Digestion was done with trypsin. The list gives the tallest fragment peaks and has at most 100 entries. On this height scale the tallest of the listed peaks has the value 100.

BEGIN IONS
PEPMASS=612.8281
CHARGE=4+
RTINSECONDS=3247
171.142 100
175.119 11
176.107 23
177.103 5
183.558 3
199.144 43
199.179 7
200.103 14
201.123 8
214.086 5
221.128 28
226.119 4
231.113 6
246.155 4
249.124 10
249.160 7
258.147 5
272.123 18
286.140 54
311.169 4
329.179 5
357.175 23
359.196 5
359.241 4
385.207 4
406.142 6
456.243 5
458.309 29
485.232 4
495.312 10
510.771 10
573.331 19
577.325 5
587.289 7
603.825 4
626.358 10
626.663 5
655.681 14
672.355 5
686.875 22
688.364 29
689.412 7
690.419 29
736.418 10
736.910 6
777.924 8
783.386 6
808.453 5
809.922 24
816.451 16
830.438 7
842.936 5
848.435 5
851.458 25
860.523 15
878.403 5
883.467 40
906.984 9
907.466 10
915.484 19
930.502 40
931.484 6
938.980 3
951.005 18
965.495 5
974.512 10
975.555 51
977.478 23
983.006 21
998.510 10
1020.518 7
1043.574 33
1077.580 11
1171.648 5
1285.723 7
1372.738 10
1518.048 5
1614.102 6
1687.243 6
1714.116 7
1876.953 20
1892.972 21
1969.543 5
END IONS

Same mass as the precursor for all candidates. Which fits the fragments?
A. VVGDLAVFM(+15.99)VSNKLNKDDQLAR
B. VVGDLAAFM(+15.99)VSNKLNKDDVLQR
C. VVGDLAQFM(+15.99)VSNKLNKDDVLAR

C = VVGDLAQFM(+15.99)VSNKLNKDDVLAR. b and y ions matched: 6 for A, 5 for B and 20 for C.

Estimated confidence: high, 99%
Fragment assignments: y1 175.12; b2 199.14; y2 246.16; internal-VGD 272.12; internal-GDL 286.14; internal-GDLA 357.18; y3 359.24; internal-VGDL 385.21; y4 458.31; y5 573.33; y17+++ 655.68; y12++ 686.88; y6 688.36; y13++ 736.42; y14++ 809.92; y7 816.45; b8 830.44; y15++ 883.47; y8 930.50; y16-NH3++ 938.98; y17-NH3++ 974.51; b9 977.48; y17++ 983.01; y9 1043.57; y11 1285.72; y12 1372.74; y16-NH3 1876.95